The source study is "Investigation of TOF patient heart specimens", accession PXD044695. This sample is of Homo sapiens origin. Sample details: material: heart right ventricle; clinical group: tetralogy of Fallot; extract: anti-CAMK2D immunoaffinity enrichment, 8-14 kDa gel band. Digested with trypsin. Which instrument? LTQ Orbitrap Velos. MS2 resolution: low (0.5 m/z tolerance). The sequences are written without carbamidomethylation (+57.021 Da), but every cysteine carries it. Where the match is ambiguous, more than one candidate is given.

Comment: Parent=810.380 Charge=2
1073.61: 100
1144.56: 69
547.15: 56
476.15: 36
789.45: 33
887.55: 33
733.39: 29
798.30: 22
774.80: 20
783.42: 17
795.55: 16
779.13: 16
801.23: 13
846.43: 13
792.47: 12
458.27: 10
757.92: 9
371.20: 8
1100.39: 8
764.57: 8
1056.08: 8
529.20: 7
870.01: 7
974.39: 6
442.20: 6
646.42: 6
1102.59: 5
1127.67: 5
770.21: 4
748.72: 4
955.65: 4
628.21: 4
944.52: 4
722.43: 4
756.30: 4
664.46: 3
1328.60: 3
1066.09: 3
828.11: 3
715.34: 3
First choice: LEFQQQLGEAPSDAS
Chance of being right: 99%
Could also be: nothing close
Molecular formula: C69H106N18O27 | Matched intensity: 65% | Cleavages seen: 8 of 14 | Protein match: Bublin coiled-coil protein (BBLN, Q9BUW7) | Protein's organism: Homo sapiens | Specificity: one end was not made by the enzyme
What each peak is: 1073.61 b9+; 1144.56 b10+; 547.15 y6+; 476.15 y5+; 887.55 b7+; 733.39 y8+; 801.23 parent-H2O++; 846.43 y9+; 458.27 y5-H2O+; 529.20 y6-H2O+; 974.39 y10+; 646.42 b5+; 1102.59 y11+; 1127.67 b10-NH3+; 628.21 b5-H2O+; 944.52 b8+; 756.30 b6-H2O+; 1328.60 b12+; 715.34 y8-H2O+